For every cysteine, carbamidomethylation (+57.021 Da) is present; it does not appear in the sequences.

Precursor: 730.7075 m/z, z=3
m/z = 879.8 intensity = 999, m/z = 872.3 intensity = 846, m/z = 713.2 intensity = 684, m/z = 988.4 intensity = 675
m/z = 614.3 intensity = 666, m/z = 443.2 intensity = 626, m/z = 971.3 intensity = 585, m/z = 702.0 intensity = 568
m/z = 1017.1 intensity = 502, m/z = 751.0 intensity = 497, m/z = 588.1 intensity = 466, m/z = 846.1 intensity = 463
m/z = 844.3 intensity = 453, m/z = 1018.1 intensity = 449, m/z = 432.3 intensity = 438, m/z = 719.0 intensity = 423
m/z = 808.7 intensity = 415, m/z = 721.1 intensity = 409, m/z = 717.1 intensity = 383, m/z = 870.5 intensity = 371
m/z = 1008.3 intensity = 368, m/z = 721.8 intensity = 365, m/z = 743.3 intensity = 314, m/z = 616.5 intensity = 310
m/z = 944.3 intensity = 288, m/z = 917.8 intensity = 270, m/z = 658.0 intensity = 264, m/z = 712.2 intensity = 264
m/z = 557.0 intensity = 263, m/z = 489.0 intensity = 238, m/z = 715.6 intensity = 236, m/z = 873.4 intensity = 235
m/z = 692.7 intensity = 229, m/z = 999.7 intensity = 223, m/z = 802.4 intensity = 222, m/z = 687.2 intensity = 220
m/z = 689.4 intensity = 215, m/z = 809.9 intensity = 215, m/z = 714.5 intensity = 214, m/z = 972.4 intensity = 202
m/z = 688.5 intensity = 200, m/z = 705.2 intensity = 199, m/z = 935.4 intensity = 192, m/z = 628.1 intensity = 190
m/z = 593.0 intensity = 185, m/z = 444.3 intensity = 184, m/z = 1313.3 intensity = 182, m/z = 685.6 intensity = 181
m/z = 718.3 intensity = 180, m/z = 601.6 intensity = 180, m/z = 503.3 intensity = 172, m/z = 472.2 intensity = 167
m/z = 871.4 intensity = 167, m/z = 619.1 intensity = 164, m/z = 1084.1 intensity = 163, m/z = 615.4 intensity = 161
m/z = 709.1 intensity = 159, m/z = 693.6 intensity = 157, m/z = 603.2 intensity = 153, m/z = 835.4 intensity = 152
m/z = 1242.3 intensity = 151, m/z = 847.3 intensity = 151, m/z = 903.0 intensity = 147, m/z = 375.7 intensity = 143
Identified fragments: 879.8 (b18++); 988.4 (y9+ or b10+); 702.0 (b14++); 844.3 (b17++); 432.3 (y3+); 808.7 (b16++); 717.1 (b7+); 1008.3 (b20++); 944.3 (b19++ or y18++); 692.7 (b14-H2O++); 689.4 (y6+); 935.4 (b19-H2O++ or y18-H2O++); 718.3 (b7+ isotope); 601.6 (y11++ or b12++); 503.3 (y4+); 603.2 (b6+); 835.4 (b17-H2O++)
Peptide: QSSATKNLSAITAEVDAAEQR
ID confidence: 0.99
Could also be: none
Elemental formula: C89H152N28O36 | Precursor mass error: +3.8 ppm | Bond coverage: 8 of 20 | Observed mass: 2189.101 Da | Stretches of unproven order: Q1-K6, L8-E14, E19-Q20

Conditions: Sample: Trichococcus patagoniensis. The study examines cold adaptation in the psychrotolerant bacterium Trichococcus patagoniensis, which grows best at 30 °C but can grow below 0 °C and produces exopolysaccharide in the cold. Proteomes of cells grown at 0 °C and 30 °C were compared in quadruplicate cultures. Each sample was split into 4 gel slices, and the exopolysaccharide was characterised. The sample: strain: DSM 18806T; material: cells; treatment: growth at 0 °C; extract: French press lysate, in-gel tryptic digest; fraction: gel slice b. Proteins were digested with trypsin. These are CID spectra acquired on LTQ Orbitrap. Fragment masses are of low resolution, good to about 0.5 m/z.